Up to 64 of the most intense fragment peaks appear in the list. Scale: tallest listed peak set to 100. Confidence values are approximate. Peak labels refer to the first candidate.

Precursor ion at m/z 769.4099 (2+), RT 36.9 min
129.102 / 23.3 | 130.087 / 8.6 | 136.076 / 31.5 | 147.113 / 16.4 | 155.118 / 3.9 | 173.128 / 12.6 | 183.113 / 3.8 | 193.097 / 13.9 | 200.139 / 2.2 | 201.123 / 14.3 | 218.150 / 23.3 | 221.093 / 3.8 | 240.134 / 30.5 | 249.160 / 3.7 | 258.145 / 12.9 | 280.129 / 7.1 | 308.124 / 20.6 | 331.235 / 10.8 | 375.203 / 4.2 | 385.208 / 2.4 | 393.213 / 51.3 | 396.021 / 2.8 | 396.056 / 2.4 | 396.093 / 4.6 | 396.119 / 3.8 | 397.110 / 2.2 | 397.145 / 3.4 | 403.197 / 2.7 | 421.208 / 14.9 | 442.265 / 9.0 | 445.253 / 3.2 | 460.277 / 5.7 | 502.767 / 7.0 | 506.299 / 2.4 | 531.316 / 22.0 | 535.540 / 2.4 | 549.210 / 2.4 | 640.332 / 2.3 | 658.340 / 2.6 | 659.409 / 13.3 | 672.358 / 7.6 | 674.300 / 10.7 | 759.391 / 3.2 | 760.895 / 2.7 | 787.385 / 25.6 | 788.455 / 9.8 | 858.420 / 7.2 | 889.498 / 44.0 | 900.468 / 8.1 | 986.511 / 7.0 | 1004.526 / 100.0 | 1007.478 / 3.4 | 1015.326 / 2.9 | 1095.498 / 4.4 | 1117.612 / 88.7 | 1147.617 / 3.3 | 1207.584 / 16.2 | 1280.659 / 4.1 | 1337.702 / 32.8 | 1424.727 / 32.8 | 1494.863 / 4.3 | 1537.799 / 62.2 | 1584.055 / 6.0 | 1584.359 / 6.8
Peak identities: 147.113: y1 +K, 218.150: y2 +A, 331.235: y3 +I, 460.277: y4 +E, 531.316: y5 +A, 659.409: y6 +K, 788.455: y7 +E, 889.498: y8 +T, 445.253: y8++, 1004.526: y9 +D, 502.767: y9++, 1117.612: y10 +I, 1337.702: y12 +GY, 1424.727: y13 +S, 201.123: b2 +LS, 258.145: b3 +G, 421.208: b4 +Y, 1207.584: b11, 129.102: y1-H2O, 130.087: y1-NH3, 200.139: y2-H2O, 442.265: y4-H2O, 986.511: y9-H2O, 183.113: b2-H2O, 240.134: b3-H2O, 403.197: b4-H2O, 173.128: a2, 393.213: a4, 760.895: precursor-NH3++, 193.097: int(GY-CO), 221.093: int(GY), 308.124: int(SGY), 385.208: int(AEIA), 136.076: imm Y
Candidate sequences:
* LSGYIDTEKAEIAK (prob. 99%)
Modified residues: none
Calculated mass: 1536.8035 Da
Error: +1.1 ppm
Explained intensity: 77%
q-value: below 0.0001

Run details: Sample conditions: organism: Treponema phagedenis; material: cell pellet. The proteins were cleaved with trypsin. The measurements were made on Q Exactive.